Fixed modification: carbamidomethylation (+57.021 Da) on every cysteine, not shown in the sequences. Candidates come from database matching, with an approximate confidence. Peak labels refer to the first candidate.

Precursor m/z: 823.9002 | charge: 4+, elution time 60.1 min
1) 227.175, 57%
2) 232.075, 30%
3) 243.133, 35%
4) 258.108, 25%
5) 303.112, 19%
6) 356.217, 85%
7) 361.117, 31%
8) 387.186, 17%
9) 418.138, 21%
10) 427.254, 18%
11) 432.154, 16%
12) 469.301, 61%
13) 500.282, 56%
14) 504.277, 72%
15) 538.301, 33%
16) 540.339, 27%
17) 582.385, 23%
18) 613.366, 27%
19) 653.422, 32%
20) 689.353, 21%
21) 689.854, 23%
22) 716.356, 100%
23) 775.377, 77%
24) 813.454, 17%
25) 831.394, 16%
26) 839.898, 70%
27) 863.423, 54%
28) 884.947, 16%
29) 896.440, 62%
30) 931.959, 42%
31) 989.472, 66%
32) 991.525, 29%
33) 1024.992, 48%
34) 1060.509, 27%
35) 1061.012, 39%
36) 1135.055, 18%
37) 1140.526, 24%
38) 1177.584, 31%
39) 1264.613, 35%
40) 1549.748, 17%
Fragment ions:
y4: 504.277
y6: 716.356
y7: 863.423
y8: 991.525
y10: 1177.584
y11: 1264.613
y12(2+): 689.353
y14: 1549.748
y14(2+): 775.377
y15(2+): 839.898
y16(2+): 896.440
y17(2+): 931.959
y18(2+): 989.472
y19(2+): 1024.992
y20(2+): 1060.509
y21(2+): 1140.526
b2: 227.175
b3: 356.217
b4: 469.301
b5: 582.385
b6: 653.422
b7: 813.454
internal AC: 232.075
internal IE: 243.133
internal AAD: 258.108
internal ACA: 303.112
internal CAE: 361.117
internal LSGE: 387.186
internal CAAD: 418.138
internal ELLA: 427.254
internal ACAE: 432.154
y12(2+) 13C: 689.854
y20(2+) 13C: 1061.012
Proposed peptide: LIELLACAECAADALEGDLSGEKFPDSLER, 50% / LIEILACAECAADALEGDLSGEKFPDSLER, 50%
Observed mass: 3291.572 Da

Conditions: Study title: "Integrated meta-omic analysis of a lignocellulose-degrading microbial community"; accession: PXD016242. The sample: organism: SEM1b microbial consortium (Ruminiclostridium thermocellum, Coprothermobacter proteolyticus, Methanothermobacter thermautotrophicus and others); material: cells from culture; medium: spruce cellulose medium; time: 18 h. The peptides result from digestion with trypsin. Tandem mass spectra were obtained on Q Exactive by means of HCD fragmentation.